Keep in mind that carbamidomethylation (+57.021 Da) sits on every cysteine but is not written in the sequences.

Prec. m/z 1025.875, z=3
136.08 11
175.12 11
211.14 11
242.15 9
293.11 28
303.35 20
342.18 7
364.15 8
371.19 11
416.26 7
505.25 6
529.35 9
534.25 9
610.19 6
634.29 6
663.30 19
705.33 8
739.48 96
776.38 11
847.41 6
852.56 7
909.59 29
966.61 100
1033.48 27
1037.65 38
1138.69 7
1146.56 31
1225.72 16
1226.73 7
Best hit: no peptide assigned
Measured neutral mass: 3074.603 Da

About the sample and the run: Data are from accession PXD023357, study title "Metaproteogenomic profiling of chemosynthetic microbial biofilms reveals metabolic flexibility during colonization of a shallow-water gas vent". Conditions of this sample: organism: microbial mat metagenome (Epsilon- and Gammaproteobacteria); material: filamentous microbial biofilm; setting: shallow-water marine gas vent, about 3 m depth; extract: total protein, Laemmli buffer and urea, in-gel trypsin digest; method: label-free nanoLC-MS/MS, C18, Q Exactive HF, data-dependent acquisition. The peptides result from digestion with trypsin.